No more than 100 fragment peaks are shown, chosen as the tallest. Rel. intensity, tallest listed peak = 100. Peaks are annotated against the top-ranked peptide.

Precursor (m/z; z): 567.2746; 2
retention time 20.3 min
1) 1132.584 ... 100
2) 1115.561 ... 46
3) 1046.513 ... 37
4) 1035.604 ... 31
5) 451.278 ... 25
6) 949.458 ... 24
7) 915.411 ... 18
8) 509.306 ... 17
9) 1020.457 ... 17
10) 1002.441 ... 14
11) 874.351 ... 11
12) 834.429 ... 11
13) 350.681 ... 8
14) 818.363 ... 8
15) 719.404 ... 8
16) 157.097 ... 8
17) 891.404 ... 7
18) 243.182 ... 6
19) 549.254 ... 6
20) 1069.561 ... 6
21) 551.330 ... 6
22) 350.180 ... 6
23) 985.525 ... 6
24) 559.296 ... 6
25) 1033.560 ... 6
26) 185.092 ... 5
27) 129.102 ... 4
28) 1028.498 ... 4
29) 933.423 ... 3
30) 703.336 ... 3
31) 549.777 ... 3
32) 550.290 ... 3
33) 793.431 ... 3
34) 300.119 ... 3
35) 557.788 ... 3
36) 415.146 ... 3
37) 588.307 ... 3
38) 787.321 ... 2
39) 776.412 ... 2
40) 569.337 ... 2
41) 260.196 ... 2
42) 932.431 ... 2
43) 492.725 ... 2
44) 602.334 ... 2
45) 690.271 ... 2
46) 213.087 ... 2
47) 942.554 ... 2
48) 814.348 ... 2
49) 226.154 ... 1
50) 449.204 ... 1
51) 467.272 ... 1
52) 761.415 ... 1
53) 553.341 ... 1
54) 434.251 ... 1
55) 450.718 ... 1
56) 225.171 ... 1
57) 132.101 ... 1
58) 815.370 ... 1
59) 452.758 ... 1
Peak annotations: 132.101 = y_1 +L, 260.196 = y_2 +K, 719.404 = y_6, 834.429 = y_7 +D, 949.458 = y_8 +D, 1046.513 = y_9 +P, 185.092 = b_2 +SP, 300.119 = b_3 +D, 415.146 = b_4 +D, 874.351 = b_8, 1002.441 = b_9 +K, 932.431 = y_8-NH3, 1028.498 = y_9-H2O, 492.725 = b_9-H2O^2, 157.097 = a_2
Best hit: SPDDSRTDKL
Assignment confidence: 0.99
Modifications: none
Precursor mass error: -1.2 ppm
Backbone bonds with an ion: 6 of 9
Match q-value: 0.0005
Protein: Piezo-type mechanosensitive ion channel component 2 (PIEZO2, Q9H5I5)

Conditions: The sample is from Homo sapiens. Sample conditions: strain: C1R.B*07:02; material: B-lymphoblastoid cells; genotype: transfected with HLA-B*07:02; treatment: uninfected; extract: HLA class I peptides immunopurified with W6/32 antibody; fraction: pool 7. Enzyme field: none; sample not digested. These spectra were measured on Q Exactive.